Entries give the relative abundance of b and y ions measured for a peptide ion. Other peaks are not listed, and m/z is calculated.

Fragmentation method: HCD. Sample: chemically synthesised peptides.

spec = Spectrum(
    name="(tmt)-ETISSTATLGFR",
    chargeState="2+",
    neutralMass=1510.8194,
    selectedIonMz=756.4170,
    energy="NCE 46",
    peak_list=[(175.119, 100, "y1+"), (322.187, 10, "y2+"), (359.213, 100, "b1+"), (379.209, 20, "y3+"), (460.260, 91, "b2+"), (492.293, 17, "y4+"), (573.345, 58, "b3+"), (593.341, 8, "y5+"), (660.377, 46, "b4+"), (664.378, 14, "y6+"), (747.409, 34, "b5+"), (765.425, 7, "y7+"), (848.456, 31, "b6+"), (852.457, 9, "y8+"), (919.493, 17, "b7+"), (939.489, 15, "y9+"), (1020.541, 6, "b8+"), (1052.573, 5, "y10+"), (1153.621, 10, "y11+")]
)

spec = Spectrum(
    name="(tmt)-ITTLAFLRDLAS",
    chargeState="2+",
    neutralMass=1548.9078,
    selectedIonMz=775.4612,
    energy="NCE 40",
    peak_list=[(106.050, 2, "y1+"), (177.087, 6, "y2+"), (343.254, 70, "b1+"), (444.302, 29, "b2+"), (545.350, 39, "b3+"), (561.299, 7, "y5+"), (573.366, 16, "b8++"), (630.879, 58, "b9++"), (658.434, 55, "b4+"), (674.383, 8, "y6+"), (687.421, 15, "b10++"), (722.940, 16, "b11++"), (729.471, 100, "b5+"), (821.452, 12, "y7+"), (876.539, 52, "b6+"), (892.489, 17, "y8+"), (989.623, 13, "b7+"), (1005.573, 15, "y9+"), (1106.620, 20, "y10+"), (1207.668, 48, "y11+"), (1260.751, 3, "b9+")]
)

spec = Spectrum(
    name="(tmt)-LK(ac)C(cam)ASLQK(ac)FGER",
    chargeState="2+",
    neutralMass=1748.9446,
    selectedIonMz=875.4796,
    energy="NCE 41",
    peak_list=[(175.119, 100, "y1+"), (304.162, 8, "y2+"), (343.254, 82, "b1+"), (361.183, 18, "y3+"), (508.251, 19, "y4+"), (513.360, 58, "b2+"), (673.390, 43, "b3+"), (678.357, 18, "y5+"), (744.428, 35, "b4+"), (831.460, 49, "b5+"), (919.500, 6, "y7+"), (944.544, 17, "b6+"), (1006.532, 15, "y8+"), (1072.602, 18, "b7+"), (1077.569, 7, "y9+"), (1407.705, 7, "y11+")]
)

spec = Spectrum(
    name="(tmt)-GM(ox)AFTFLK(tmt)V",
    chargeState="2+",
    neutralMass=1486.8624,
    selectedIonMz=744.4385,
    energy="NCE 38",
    peak_list=[(287.192, 49, "b1+"), (434.227, 17, "b2+"), (475.344, 100, "y2+"), (505.264, 18, "b3+"), (588.428, 49, "y3+"), (652.333, 17, "b4+"), (685.899, 31, "b8++"), (735.497, 88, "y4+"), (753.380, 18, "b5+"), (836.544, 31, "y5+"), (900.449, 13, "b6+"), (983.613, 36, "y6+"), (1013.533, 10, "b7+"), (1054.650, 41, "y7+")]
)

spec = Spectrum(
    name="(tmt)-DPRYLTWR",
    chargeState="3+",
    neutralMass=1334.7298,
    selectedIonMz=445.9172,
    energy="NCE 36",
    peak_list=[(175.119, 17, "y1+"), (345.197, 100, "b1+"), (361.198, 2, "y2+"), (447.751, 3, "y6++"), (462.246, 5, "y3+"), (496.277, 87, "y7++"), (575.330, 6, "y4+"), (581.316, 1, "b7++"), (738.393, 17, "y5+")]
)

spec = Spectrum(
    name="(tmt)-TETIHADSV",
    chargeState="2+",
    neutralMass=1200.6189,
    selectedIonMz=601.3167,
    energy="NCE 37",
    peak_list=[(118.086, 1, "y1+"), (205.118, 9, "y2+"), (331.218, 2, "b1+"), (406.229, 63, "b5++"), (441.748, 16, "b6++"), (460.260, 10, "b2+"), (499.261, 58, "b7++"), (528.241, 9, "y5+"), (542.777, 11, "b8++"), (561.308, 52, "b3+"), (674.392, 100, "b4+"), (811.451, 7, "b5+")]
)

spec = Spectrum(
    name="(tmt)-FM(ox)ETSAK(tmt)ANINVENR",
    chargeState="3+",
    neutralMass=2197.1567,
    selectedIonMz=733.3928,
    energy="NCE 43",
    peak_list=[(175.119, 71, "y1+"), (289.162, 100, "y2+"), (377.239, 52, "b1+"), (418.204, 14, "y3+"), (517.273, 10, "y4+"), (524.274, 5, "b2+"), (631.316, 16, "y5+"), (635.349, 3, "b7++"), (643.873, 5, "y9++"), (653.317, 3, "b3+"), (670.868, 5, "b8++"), (679.391, 13, "y10++"), (722.907, 27, "y11++"), (727.889, 9, "b9++"), (744.400, 10, "y6+"), (773.431, 7, "y12++"), (837.952, 6, "y13++"), (841.396, 7, "b5+"), (858.443, 14, "y7+"), (929.480, 20, "y8+"), (1286.738, 3, "y9+")]
)

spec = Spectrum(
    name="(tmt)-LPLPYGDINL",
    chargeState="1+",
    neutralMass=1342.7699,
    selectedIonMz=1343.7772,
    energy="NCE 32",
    peak_list=[(246.145, 3, "y2+"), (343.254, 98, "b1+"), (359.229, 1, "y3+"), (440.307, 31, "b2+"), (531.277, 2, "y5+"), (553.391, 100, "b3+"), (650.444, 3, "b4+"), (694.341, 2, "y6+"), (791.393, 69, "y7+"), (813.507, 15, "b5+"), (870.529, 5, "b6+"), (904.477, 6, "y8+"), (985.556, 47, "b7+"), (1001.530, 28, "y9+"), (1098.640, 9, "b8+"), (1212.683, 8, "b9+")]
)

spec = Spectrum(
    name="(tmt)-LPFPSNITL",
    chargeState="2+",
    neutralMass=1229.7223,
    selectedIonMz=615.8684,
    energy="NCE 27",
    peak_list=[(132.102, 5, "y1+"), (233.150, 69, "y2+"), (343.254, 14, "b1+"), (346.234, 3, "y3+"), (440.307, 2, "b2+"), (460.277, 1, "y4+"), (587.375, 90, "b3+"), (644.361, 8, "y6+"), (771.460, 15, "b5+"), (885.503, 100, "b6+"), (888.483, 2, "y8+"), (998.587, 46, "b7+"), (1099.635, 2, "b8+")]
)